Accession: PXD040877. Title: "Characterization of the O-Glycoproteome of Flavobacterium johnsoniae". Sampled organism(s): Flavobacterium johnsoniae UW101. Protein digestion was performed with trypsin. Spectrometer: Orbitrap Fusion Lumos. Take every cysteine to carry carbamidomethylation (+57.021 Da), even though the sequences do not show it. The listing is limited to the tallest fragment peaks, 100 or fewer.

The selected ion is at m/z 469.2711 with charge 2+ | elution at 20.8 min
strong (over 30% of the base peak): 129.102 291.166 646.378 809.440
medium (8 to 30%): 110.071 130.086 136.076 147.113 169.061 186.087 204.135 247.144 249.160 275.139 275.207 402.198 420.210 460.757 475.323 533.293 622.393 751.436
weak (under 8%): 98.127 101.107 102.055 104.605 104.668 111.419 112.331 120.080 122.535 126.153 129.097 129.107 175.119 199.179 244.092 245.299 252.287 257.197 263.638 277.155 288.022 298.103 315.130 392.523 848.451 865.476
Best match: KYILESGK 99%
Modifications: none
Chemical formula: C43H72N10O13
Monoisotopic mass: 936.5280 Da
Precursor mass error: -0.4 ppm
Matched intensity: 66%
Protein match: Tryptophan 2 3-dioxygenase (Vermilion)-like protein (Fjoh_0731, A5FM08)
Protein's organism: Flavobacterium johnsoniae
Neutral mass: 936.528 Da
Order taken from the database: none
Peak identities: y1-H2O 129.102; y7 809.440; y6 646.378; y3 291.166; y5 533.293; immonium Y 136.076; y4 420.210; YI-CO internal 249.160; y1 147.113; y2 204.135; precursor-NH3^2 460.757; b2-NH3 275.139; y4-H2O 402.198; y1-NH3 130.086; a1 101.107; YI internal 277.155; immonium E 102.055